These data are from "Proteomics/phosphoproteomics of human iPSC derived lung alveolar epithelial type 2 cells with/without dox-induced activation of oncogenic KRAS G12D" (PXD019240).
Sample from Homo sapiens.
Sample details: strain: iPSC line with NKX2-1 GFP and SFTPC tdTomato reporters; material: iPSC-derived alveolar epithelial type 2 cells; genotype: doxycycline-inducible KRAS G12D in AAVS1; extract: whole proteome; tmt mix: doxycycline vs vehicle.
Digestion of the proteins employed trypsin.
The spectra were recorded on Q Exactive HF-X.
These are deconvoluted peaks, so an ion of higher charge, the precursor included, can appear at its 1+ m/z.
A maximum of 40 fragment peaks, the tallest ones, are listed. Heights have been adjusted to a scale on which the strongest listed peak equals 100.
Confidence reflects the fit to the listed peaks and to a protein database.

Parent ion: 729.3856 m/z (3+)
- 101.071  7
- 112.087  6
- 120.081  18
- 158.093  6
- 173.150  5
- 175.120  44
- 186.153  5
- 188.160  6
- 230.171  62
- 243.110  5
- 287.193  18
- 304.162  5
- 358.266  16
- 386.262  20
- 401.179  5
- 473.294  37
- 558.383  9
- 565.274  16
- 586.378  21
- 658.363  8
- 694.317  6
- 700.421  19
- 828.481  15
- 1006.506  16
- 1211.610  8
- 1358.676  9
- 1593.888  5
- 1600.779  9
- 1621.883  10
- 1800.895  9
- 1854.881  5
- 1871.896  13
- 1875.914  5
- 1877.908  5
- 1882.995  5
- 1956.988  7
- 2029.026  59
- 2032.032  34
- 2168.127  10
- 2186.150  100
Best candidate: (tmt)-GVSINQFC(cam)K(tmt)EFNER
Confidence: near certain, 99%
Modified residues: a TMT 6/10/11-plex tag on the N-terminus, carbamidomethylation on C8 and a TMT 6/10/11-plex tag on K9 | Monoisotopic mass: 2185.1356 Da | Cleavages seen: 11 of 13 | Protein match: Large ribosomal subunit protein uL11m (MRPL11, Q9Y3B7) | Location: 43-56 | Precursor neutral mass: 2185.135 Da | Order not fixed by the main ion series: C8-K9, F11-N12
Fragment assignments:
ion	m/z
prec	2186.150
whole tag	230.171
y1	175.120
b3	473.294
b4	586.378
b2	386.262
b5	700.421
b1	287.193
immonium F	120.081
a2	358.266
y4	565.274
b6	828.481
b10	1621.883
a4	558.383
y10	1600.779
y8	1358.676
y12	1800.895
y7	1211.610
immonium Q	101.071
y5	694.317
immonium R-17	112.087
y1-17	158.093
y2	304.162
a10	1593.888
internal NQ	243.110
y3-17	401.179
b12	1882.995